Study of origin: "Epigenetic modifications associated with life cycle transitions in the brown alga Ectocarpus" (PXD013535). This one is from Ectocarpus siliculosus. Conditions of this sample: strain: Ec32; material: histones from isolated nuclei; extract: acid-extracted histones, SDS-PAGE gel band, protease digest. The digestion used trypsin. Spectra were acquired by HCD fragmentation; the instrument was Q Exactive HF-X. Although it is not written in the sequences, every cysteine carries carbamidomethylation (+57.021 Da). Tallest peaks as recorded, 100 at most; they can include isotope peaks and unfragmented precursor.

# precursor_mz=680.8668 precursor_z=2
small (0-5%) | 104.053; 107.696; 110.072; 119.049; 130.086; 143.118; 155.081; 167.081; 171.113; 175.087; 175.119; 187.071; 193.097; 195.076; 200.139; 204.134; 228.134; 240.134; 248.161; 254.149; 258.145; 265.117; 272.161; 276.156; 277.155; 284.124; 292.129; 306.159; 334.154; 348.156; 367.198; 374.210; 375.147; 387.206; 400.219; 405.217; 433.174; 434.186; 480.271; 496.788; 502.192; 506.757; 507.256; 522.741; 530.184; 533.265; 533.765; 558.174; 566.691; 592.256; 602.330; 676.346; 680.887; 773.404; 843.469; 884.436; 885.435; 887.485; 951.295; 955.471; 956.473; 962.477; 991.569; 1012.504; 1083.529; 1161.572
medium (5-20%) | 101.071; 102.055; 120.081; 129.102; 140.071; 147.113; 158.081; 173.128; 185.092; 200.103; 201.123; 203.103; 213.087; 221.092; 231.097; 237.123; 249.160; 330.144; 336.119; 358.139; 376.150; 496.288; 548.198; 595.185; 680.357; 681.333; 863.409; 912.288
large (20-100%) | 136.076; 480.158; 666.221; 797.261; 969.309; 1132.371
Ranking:
#1 AVVTM[Oxidation]QLEVAQR [90%]
Modified residues: oxidation on M5; Monoisotopic mass: 1359.7180 Da; Mass error: +0.7 ppm
Fragment ions: 101.071 is immonium Q | 102.055 is immonium E | 171.113 is b2 | 175.119 is y1 | 143.118 is a2 | 104.053 is immonium M | 843.469 is y7 | 602.330 is y5 | 374.210 is y3
Probable second peptide in the scan: LYQASTSELYGK, 2+, precursor 680.34. Ions: 147.113 is y1 | 204.134 is y2 | 277.155 is b2 | 367.198 is y3 | 884.436 is y8 | 955.471 is y9 | 1083.529 is y10